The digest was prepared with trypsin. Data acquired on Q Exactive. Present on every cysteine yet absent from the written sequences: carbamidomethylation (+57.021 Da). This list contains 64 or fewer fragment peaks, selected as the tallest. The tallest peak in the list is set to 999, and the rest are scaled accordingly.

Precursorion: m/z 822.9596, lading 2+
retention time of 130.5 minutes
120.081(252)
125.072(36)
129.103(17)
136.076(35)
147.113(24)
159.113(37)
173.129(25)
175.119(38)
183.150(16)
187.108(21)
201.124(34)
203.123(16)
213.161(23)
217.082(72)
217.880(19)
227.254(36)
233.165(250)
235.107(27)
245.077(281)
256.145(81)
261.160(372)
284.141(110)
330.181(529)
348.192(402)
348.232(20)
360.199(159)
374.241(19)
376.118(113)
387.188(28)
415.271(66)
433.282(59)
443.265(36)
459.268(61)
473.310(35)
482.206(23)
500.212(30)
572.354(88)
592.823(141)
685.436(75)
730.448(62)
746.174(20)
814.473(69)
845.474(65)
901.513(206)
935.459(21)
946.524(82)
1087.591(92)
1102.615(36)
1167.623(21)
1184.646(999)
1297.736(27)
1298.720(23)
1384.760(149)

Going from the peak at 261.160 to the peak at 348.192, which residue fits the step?
Measured gap 87.032 versus residue mass 87.032: a match to serine (S).

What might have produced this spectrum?
LFSLPWSEILVGQR, firm

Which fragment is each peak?
y10 1184.646, b3-H2O 330.181, b3 348.192, b2 261.160, F immonium 120.081, a2 233.165, y8 901.513, y3 360.199, y12 1384.760, y10²⁺ 592.823, PW internal 284.141, y9 1087.591, y5 572.354, PW-CO internal 256.145, y6 685.436, SE internal 217.082, y7 814.473, y4 459.268, y1 175.119, b4-H2O 443.265, SL internal 201.124, PWSE internal 500.212, FS internal 235.107, y11 1297.736, SL-CO internal 173.129, LV internal 213.161, y10-NH3 1167.623

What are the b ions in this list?
b2 and b3.

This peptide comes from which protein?
Uncharacterized protein (Pden_0111, A1AY84), residues 98 to 111.

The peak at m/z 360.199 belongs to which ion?
It is y3 at m/z 360.199: the last 3 residues (GQR), charge 1+.